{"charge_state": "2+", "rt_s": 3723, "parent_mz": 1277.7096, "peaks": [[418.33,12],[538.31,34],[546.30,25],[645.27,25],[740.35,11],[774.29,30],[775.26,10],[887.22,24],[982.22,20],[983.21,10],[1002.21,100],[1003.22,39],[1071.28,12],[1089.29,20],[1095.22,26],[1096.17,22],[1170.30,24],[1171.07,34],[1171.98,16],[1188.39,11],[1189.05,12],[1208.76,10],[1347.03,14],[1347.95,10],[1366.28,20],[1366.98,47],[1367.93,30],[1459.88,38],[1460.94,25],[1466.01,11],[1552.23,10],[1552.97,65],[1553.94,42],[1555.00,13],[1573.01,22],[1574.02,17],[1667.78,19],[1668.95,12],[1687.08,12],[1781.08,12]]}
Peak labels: 418.33 is b1 | 538.31 is y2 | 546.30 is b2 | 645.27 is b3 | 740.35 is y4 | 774.29 is b4 | 775.26 is b4 iso1 | 887.22 is b5 | 982.22 is y6 | 983.21 is y6 iso1 | 1002.21 is b6 | 1003.22 is b6 iso1 | 1071.28 is b7-18 | 1089.29 is b7 | 1095.22 is y7 | 1096.17 is y7 iso1 | 1188.39 is b8 | 1208.76 is y8 | 1366.98 is y10 | 1367.93 is y10 iso1 | 1459.88 is b11 | 1460.94 is b11 iso1 | 1552.97 is y12 | 1553.94 is y12 iso1 | 1573.01 is b12 | 1574.02 is b12 iso1 | 1667.78 is y13 | 1668.95 is y13 iso1 | 1687.08 is b13 | 1781.08 is y14
Potential peptides:
1) (+304.21)-LQVELDSVTGLLNQSDSK(+304.21) | secure
Chemical formula: C96[13C]14H188N28[15N]2O38
Precursor mass error: -2.5 ppm
Explained intensity: 83%
Backbone bonds with an ion: 14 of 17
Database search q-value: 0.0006
Measured neutral mass: 2553.405 Da
Residues the ladder does not order: T9-G10, S15-D16, S17-K18

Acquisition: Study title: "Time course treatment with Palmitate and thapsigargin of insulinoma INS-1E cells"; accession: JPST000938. Sample organism: Rattus rattus. The sample: material: INS-1E insulinoma cells; strain: INS-1E. enzyme=trypsin. Fragmentation by CID; spectra measured on LTQ Orbitrap Velos. Fragment m/z values are accurate only to about 0.5.